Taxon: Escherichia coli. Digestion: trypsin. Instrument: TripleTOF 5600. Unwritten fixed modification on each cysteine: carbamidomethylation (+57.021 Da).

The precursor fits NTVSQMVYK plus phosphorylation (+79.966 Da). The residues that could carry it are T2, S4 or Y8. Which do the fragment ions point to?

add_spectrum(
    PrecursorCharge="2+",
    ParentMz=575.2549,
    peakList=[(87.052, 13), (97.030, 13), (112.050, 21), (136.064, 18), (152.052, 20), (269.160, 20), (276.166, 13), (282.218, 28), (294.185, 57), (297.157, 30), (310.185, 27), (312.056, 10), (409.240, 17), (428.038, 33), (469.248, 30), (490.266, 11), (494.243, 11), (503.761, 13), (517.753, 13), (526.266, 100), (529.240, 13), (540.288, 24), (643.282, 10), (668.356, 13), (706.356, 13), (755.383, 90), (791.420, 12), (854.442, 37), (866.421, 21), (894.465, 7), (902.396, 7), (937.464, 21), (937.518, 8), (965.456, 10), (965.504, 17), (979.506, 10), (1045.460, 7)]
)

So it is T2: NT[Phospho]VSQMVYK. Judged by y6 at 755.383 and y7 at 854.442, the fit is to T2 and not to S4. What is seen for y4 at 540.288, y6 at 755.383 and y7 at 854.442 fits T2 and does not fit Y8.

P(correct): 99%
Peak annotations: 409.24 -> y3 | 540.29 -> y4 | 668.36 -> y5 | 755.38 -> y6 | 854.44 -> y7 | 937.46 -> y8-H3PO4 | 469.25 -> y8-H3PO4 2+ | 297.16 -> b3-H3PO4 | 643.28 -> b6-H3PO4 | 526.27 -> precursor-H3PO4 2+